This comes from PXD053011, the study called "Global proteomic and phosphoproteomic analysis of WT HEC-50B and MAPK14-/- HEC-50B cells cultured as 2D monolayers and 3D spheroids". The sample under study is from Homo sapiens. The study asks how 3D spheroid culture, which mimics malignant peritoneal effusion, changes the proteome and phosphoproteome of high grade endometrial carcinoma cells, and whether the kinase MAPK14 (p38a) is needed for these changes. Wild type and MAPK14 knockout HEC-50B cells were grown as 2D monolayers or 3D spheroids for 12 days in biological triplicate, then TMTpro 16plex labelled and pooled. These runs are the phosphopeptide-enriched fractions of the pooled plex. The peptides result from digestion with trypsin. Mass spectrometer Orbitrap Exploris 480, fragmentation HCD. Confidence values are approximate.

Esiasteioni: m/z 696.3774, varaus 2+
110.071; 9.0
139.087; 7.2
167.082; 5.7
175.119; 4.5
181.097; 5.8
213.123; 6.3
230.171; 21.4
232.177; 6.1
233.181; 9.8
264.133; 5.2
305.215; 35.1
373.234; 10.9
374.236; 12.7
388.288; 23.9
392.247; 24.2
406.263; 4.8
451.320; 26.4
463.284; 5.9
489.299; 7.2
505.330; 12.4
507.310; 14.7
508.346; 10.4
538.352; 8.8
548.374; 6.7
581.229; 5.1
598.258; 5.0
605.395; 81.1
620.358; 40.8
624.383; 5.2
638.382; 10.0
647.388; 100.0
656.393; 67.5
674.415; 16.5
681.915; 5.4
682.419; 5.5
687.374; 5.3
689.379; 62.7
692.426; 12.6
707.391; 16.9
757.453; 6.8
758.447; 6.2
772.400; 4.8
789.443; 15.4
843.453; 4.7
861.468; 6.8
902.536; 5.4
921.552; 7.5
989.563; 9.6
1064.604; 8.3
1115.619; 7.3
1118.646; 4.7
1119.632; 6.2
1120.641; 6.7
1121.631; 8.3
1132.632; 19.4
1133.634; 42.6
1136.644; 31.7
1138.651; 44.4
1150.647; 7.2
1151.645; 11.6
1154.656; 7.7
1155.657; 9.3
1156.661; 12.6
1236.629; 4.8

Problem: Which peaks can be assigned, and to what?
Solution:
451.320  y1 +K[TMTpro]
508.346  y2 +G
605.395  y3 +P
772.400  y4 +S[Phospho]
392.247  b1 +[TMTpro]-S
505.330  b2 +L
620.358  b3 +D
674.415  y4-H3PO4
789.443  y5-H3PO4
689.379  b4-H3PO4
843.453  b6-H3PO4
647.388  parent-H3PO4(2+)
687.374  parent-H2O(2+)
305.215  whole tag

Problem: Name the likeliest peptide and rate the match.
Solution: [TMTpro]-SLDS[Phospho]PGK[TMTpro] - 99%

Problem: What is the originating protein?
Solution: TRAF family member-associated NF-kappa-B activator (TANK, Q92844), residues 354 to 360; number of other genes with the same peptide: 1.

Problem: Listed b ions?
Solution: b1, b2 and b3.